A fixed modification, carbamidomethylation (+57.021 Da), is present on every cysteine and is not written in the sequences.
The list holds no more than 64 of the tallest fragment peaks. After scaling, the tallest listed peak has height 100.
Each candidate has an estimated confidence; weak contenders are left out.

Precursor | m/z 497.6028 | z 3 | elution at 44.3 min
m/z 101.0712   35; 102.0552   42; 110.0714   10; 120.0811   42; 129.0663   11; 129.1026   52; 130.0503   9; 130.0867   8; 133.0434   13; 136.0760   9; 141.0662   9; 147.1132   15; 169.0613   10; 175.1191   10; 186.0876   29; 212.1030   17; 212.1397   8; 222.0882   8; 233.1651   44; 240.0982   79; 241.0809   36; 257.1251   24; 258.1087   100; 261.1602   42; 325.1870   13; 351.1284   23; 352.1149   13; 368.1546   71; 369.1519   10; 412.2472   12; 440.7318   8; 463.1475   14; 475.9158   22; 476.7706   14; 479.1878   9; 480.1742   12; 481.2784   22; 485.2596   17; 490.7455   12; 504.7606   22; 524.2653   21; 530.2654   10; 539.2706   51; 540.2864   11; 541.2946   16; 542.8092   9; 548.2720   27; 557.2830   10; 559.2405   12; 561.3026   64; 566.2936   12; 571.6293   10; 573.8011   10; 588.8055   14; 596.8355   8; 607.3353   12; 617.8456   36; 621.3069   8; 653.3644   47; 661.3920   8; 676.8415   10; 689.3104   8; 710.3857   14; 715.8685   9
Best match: ANALIQHEWRPR
P(correct): 0.99
Alternative assignments: none in contention
PTMs: none
Molecular formula: C66H103N23O17
Precursor error: -2.5 ppm
Intensity explained: 31%
Cleavages seen: 7 of 11
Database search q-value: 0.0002
Neutral mass: 1489.787 Da
Peak labels: y1 = 175.1191 | y6 2+ = 440.7318 | y7 2+ = 504.7606 | y8 2+ = 561.3026 | y9 2+ = 617.8456 | y10 2+ = 653.3644 | y11 2+ = 710.3857 | b2 = 186.0876 | b3 = 257.1251 | b2-NH3 = 169.0613 | b3-NH3 = 240.0982 | immonium Q = 101.0712 | immonium E = 102.0552 | immonium H = 110.0714

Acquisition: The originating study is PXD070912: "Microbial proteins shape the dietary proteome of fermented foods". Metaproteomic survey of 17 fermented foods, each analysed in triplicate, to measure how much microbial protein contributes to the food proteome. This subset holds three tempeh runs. Recorded for this sample: material: tempeh; extract: SDS lysate, S-Trap tryptic peptides. Peptides were generated by digestion with trypsin. MS/MS on Orbitrap Exploris 480, fragmentation by HCD.